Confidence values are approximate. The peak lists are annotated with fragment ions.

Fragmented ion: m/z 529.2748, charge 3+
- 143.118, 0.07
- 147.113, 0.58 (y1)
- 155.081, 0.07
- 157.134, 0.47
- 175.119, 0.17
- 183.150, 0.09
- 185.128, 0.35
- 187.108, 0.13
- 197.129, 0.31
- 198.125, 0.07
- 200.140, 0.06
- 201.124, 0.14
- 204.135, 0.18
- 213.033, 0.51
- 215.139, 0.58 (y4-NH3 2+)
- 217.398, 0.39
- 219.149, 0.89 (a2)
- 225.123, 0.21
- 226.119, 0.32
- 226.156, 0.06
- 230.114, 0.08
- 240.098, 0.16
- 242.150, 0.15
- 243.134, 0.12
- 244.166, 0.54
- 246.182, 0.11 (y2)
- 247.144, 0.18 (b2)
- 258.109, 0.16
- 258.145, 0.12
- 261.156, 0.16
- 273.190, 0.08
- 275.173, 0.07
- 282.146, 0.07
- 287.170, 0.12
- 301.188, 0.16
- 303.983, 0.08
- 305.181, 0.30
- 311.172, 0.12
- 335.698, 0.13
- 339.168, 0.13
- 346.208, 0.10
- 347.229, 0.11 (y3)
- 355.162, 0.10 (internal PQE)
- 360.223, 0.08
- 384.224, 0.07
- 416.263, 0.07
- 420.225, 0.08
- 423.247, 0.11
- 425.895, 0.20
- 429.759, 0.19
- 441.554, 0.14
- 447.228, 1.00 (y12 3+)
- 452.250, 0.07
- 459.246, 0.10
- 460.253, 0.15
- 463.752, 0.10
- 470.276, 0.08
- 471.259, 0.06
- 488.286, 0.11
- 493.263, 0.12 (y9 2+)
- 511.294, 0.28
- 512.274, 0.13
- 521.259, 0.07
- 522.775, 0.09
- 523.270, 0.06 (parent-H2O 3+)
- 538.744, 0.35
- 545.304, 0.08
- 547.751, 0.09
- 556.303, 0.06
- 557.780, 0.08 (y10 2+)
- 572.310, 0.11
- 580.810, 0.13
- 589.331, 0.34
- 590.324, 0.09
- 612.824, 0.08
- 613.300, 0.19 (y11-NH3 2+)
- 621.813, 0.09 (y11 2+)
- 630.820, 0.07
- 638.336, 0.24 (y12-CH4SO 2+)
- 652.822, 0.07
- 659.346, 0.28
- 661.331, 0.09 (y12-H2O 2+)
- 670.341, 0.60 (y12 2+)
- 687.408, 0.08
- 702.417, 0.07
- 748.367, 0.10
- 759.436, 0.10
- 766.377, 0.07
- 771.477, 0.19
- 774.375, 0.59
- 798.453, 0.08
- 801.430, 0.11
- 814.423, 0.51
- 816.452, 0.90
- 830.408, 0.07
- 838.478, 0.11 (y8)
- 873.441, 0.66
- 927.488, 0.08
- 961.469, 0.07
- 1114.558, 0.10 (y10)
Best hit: FVPQEM[+15.9949]GPHTVTVK [confident, 99%]
Monoisotopic mass: 1584.7970 Da; Error: +3.5 ppm; Explained intensity: 27%; Bonds covered: 8 of 13; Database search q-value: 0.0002; Species: Bos taurus; Neutral mass: 1584.803 Da

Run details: The analysed material came from Bos taurus. Sample details: material: testes parenchyma. The proteins were cleaved with trypsin. Data were collected with HCD fragmentation on Q Exactive.